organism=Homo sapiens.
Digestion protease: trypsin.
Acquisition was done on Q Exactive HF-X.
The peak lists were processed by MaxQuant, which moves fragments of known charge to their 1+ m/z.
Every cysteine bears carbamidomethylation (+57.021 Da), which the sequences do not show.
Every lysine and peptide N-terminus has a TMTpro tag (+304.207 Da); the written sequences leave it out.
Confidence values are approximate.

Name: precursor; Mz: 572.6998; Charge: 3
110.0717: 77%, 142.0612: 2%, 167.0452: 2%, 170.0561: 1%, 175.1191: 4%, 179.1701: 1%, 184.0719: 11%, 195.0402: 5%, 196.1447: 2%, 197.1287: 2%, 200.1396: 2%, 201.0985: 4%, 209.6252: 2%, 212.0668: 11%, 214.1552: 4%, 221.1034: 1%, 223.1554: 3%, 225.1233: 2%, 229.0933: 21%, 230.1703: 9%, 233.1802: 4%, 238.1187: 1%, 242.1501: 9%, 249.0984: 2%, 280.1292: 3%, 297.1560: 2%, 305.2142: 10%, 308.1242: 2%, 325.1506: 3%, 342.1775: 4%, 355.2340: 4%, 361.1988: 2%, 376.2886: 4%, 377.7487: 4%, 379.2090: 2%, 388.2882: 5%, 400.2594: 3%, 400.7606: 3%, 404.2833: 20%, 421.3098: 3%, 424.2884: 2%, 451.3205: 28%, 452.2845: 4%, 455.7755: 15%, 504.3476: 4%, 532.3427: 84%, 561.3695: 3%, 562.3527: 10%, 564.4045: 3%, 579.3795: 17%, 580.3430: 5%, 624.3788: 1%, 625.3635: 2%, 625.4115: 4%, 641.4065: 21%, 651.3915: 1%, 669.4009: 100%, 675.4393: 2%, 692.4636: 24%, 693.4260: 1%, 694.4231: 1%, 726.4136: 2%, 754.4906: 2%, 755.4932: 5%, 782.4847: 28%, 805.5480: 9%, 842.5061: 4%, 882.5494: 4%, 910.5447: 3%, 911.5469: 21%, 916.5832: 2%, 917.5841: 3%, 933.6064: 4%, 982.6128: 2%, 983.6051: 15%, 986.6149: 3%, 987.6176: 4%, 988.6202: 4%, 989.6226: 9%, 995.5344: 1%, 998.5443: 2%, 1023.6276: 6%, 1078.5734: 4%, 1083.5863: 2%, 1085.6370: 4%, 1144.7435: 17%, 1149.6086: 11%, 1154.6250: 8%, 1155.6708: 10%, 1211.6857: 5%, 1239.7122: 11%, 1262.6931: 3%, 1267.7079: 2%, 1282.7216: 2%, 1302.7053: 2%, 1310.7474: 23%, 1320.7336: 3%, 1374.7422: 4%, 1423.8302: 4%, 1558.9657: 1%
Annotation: y1 +K at 451.3205, y2 +Q at 579.3795, y3 +L at 692.4636, y4 +L at 805.5480, y5 +Q at 933.6064, b1 +V at 404.2833, b2 +Q at 532.3427, b3 +H at 669.4009, b4 +I at 782.4847, b5 +Q at 910.5447, b5²⁺ at 455.7755, b6 +L at 1023.6276, y2-H2O at 561.3695, y2-NH3 at 562.3527, y3-NH3 at 675.4393, y5-NH3 at 916.5832, b3-H2O at 651.3915, b8-NH3²⁺ at 624.3788, a1 at 376.2886, a2 at 504.3476, a3 at 641.4065, a4 at 754.4906, a5 at 882.5494, internal IQ-CO at 214.1552, internal IQ at 242.1501, internal IQL at 355.2340, internal QHI at 379.2090, H immonium at 110.0717, tag ion at 305.2142, a4 iso1 at 755.4932, b5 iso1 at 911.5469, y5-NH3 iso1 at 917.5841
Best candidate: VQHIQLLQK isolated at M+1
Confidence in the match: fairly confident
Alternatives: -
Mods: only the fixed ones | Elemental formula: C66[13C]14H137N17[15N]4O19 | Share of listed intensity explained: 63% | Precursor neutral mass: 1715.078 Da (M+1 peak) | Residues whose order the peaks leave open: none